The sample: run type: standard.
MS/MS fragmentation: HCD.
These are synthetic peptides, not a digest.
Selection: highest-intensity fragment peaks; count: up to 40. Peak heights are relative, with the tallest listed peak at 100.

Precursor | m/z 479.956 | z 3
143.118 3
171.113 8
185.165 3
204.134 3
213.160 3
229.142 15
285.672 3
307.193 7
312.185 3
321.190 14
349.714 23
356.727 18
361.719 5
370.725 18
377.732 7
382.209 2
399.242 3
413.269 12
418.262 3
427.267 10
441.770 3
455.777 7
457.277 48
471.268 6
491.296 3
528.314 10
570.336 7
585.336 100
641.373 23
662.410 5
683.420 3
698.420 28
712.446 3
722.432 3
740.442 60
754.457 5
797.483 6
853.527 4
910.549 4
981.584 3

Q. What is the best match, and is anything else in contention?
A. GGSLRVAVLGAPGVGK
How sure: 99%

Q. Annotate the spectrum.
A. int. VA-CO = 143.118, int. VA = 171.113, int. VL-CO = 185.165, y2 = 204.134, int. VL = 213.160, y5++ = 229.142, b6++ = 285.672, b7-H2O++ = 312.185, b7++ = 321.190, y8++ = 349.714, b8-H2O++ = 361.719, b8++ = 370.725, b9-H2O++ = 418.262, b9++ = 427.267, b10++ = 455.777, y5 = 457.277, b5 = 471.268, b11++ = 491.296, y6 = 528.314, b6 = 570.336, y7 = 585.336, b7 = 641.373, y14++ = 662.410, y8 = 698.420, a8 = 712.446, b8-H2O = 722.432, b8 = 740.442, y9 = 797.483, b9 = 853.527, b10 = 910.549, b11 = 981.584

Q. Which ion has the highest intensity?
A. m/z 585.336 = y7; the last 7 residues (GAPGVGK), charge 1+.

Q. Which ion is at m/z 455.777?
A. The signal at m/z 455.777 is annotated b10++: the first 10 residues (GGSLRVAVLG), charge 2+.

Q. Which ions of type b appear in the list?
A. b5, b6, b7, b8, b9, b10 and b11.

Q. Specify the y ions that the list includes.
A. y2, y5, y6, y7, y8, y9 and y14.